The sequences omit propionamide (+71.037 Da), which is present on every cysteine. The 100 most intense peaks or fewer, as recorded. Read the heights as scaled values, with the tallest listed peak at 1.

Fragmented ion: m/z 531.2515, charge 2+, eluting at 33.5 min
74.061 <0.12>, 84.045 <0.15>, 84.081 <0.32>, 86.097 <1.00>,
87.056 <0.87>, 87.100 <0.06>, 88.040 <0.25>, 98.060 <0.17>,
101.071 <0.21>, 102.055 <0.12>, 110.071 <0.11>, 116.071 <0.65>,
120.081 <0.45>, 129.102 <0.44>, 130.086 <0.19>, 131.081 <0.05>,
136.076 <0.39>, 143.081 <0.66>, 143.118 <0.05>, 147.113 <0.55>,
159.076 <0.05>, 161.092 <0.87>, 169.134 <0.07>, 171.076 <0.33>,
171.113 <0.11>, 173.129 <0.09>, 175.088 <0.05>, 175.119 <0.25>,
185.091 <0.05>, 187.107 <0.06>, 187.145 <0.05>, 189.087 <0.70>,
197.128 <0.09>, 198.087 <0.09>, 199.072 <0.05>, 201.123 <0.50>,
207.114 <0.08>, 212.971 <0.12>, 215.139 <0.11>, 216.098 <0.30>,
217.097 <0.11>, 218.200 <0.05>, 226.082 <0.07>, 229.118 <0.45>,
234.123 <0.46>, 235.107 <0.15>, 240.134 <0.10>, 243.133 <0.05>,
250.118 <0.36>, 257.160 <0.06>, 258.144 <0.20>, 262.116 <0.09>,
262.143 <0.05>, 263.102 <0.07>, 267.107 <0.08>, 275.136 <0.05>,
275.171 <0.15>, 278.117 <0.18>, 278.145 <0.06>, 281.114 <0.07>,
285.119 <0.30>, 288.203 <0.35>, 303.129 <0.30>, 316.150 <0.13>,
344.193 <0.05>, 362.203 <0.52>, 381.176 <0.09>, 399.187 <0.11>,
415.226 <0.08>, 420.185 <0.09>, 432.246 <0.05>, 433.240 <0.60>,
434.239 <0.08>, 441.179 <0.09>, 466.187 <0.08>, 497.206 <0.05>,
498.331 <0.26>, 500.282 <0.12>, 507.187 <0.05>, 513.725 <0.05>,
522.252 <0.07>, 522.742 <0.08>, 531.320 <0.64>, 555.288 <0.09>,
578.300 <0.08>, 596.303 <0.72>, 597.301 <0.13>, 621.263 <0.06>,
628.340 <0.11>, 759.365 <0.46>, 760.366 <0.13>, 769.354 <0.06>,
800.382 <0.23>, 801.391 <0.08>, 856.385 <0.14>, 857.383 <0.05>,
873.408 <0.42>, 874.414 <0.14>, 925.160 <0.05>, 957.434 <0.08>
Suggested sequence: STNYYASQK
Probability: 99%
PTMs: none | Monoisotopic mass: 1060.4825 Da | Protein match: Endoplasmin (HSP90B1, Q95M18) | Cleavage: one end was not made by the enzyme
Peak annotations: 147.113 is y1, 275.171 is y2, 362.203 is y3, 433.240 is y4, 596.303 is y5, 759.365 is y6, 873.408 is y7, 189.087 is b2, 303.129 is b3, 129.102 is y1-18, 130.086 is y1-17, 257.160 is y2-18, 258.144 is y2-17, 344.193 is y3-18, 415.226 is y4-18, 856.385 is y7-17, 957.434 is y8-17, 171.076 is b2-18, 285.119 is b3-18, 161.092 is a2, 275.136 is a3, 441.179 is internal NYY, 74.061 is imm(T), 84.045 is imm(Q-17), 84.081 is imm(K-17), 87.056 is imm(N), 101.071 is imm(Q), 136.076 is imm(Y), 597.301 is y5 isotope, 760.366 is y6 isotope, 857.383 is y7-17 isotope, 874.414 is y7 isotope

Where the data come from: The specimen is from Bos taurus. The enzyme used for digestion was trypsin. Instrument | Q Exactive HF.